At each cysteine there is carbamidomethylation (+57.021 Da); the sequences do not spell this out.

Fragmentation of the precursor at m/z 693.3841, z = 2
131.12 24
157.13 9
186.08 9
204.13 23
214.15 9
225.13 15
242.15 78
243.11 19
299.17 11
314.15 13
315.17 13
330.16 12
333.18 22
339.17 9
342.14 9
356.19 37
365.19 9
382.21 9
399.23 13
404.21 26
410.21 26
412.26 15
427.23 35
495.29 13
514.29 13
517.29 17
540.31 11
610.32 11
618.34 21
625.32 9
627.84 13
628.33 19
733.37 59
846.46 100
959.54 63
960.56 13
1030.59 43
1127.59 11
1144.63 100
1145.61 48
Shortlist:
- IQNAILDTIAEGK	0.99
Error: -1.8 ppm | Explained intensity: 81% | Bonds covered: 10 of 12 | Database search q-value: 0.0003 | Protein: Isocitrate dehydrogenase [NAD] catalytic subunit 5, mitochondrial (LOC101507911, A0A1S2Y2N5) | Neutral mass: 1384.754 Da
Peak assignments: y2+ at 204.13; a2+ at 214.15; b2-NH3+ at 225.13; b2+ at 242.15; int QN at 243.11; int NAI at 299.17; y3-H2O+ at 315.17; int LDT at 330.16; y3+ at 333.18; b3-NH3+ at 339.17; b3+ at 356.19; a4+ at 399.23; y4+ at 404.21; b4-NH3+ at 410.21; int NAIL at 412.26; b4+ at 427.23; y5+ at 517.29; b5+ at 540.31; y6+ at 618.34; y12-H2O++ at 627.84; y12-NH3++ at 628.33; y7+ at 733.37; y8+ at 846.46; y9+ at 959.54; y10+ at 1030.59; y11-NH3+ at 1127.59; y11+ at 1144.63

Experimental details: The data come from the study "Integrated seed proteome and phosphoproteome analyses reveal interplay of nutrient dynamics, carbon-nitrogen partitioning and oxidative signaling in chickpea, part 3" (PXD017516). Sample from Cicer arietinum. The protease here was trypsin. For these measurements the instrument was TripleTOF 6600.